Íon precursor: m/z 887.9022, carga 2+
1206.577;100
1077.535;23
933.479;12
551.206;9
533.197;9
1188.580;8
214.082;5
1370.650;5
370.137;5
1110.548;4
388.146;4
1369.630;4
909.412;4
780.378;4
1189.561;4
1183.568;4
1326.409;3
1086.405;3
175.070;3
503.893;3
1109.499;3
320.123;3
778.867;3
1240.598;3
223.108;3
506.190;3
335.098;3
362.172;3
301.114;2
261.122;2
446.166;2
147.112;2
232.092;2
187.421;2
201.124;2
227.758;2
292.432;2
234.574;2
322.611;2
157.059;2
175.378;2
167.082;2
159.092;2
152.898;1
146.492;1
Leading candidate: SSGSSYPSLLQC(gsh)LK
P(correct): 0.35
Neutral mass: 1773.790 Da
Annotated peaks:
1206.577,y(8)
551.206,b(6)-H2O
214.082,b(3)-H2O
388.146,b(5)-H2O
1369.630,y(9)
909.412,y(5)
1189.561,y(8)-NH3
175.070,b(2)
301.114,b(4)-H2O
261.122,internal YP
147.112,y(1)
232.092,b(3)
201.124,internal SL
157.059,b(2)-H2O

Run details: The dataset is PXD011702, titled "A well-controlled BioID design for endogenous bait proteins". Sample source (organism): Homo sapiens. The study develops a BioID proximity-labelling design for endogenous p53 in which a T2A-BirA* module is knocked into the TP53 locus and a base editor converts T2A cleavage into a p53-BirA* fusion, giving isogenic control and bait populations. Endogenous-design samples are compared with forced overexpression of p53-BirA* and parental controls by label-free quantification after doxorubicin treatment, in biological triplicate. The sample: strain: HCT116; material: cells; treatment: doxorubicin and biotin; dose: doxorubicin 1 µM; biotin 50 µM; time: 24 h; medium: McCoy's 5A with dialyzed FBS; extract: streptavidin enrichment of biotinylated proteins. The digesting enzyme was trypsin. Acquisition instrument: Q Exactive. Fragment peaks have been charge-reduced to 1+ wherever their charge could be determined.